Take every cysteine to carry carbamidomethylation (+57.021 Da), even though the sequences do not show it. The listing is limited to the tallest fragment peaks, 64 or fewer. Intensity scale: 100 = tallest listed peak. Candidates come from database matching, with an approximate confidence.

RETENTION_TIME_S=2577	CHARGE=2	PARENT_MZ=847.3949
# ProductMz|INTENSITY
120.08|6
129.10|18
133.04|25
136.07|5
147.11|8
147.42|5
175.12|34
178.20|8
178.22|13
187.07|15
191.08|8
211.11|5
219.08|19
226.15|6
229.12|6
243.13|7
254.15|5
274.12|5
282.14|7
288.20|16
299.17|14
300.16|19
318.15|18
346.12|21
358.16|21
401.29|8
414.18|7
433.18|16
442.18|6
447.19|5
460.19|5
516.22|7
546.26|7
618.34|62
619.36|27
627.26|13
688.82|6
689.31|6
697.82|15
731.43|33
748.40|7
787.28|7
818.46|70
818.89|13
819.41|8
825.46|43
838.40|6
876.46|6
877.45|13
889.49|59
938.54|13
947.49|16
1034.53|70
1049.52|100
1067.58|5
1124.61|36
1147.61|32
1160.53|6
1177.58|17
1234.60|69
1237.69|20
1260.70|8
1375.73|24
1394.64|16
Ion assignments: 1049.52 -> y9 | 818.46 -> y7 | 1234.60 -> y11 | 618.34 -> y5 | 889.49 -> y8 | 175.12 -> y1 | 731.43 -> y6 | 133.04 -> imm(C(cam)) | 346.12 -> CGQ internal | 300.16 -> b3 | 1177.58 -> y10 | 1394.64 -> y12 | 288.20 -> y2 | 187.07 -> b2 | 697.82 -> y12++ | 627.26 -> b6-H2O | 401.29 -> y3 | 282.14 -> b3-H2O | 787.28 -> b7-H2O | 688.82 -> y12-H2O++ | 689.31 -> y12-NH3++ | 442.18 -> b4-H2O | 274.12 -> LC internal | 460.19 -> b4
Peptide candidates:
#1 EGLCGQCASLGCLLR (very high)
Modifications: only the fixed ones
Share of listed intensity explained: 53%
Bond coverage: 12 of 14
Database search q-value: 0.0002
Measured neutral mass: 1692.775 Da
Probable second peptide in the scan: M[Oxidation]AVDLLSAQEPVTFR, charge 2, m/z 846.94; its peaks: 219.08 -> b2 | 318.15 -> b3 | 433.18 -> b4 | 546.26 -> b5 | 619.36 -> y5 | 748.40 -> y6 | 876.46 -> y7 | 947.49 -> y8 | 1034.53 -> y9 | 1147.61 -> y10 | 1260.70 -> y11 | 1375.73 -> y12

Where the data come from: Sample conditions: run type: standard; material: synthetic tryptic peptide pool. Instrument: Orbitrap Fusion ETD; fragmentation: HCD. The peptides are synthetic standards.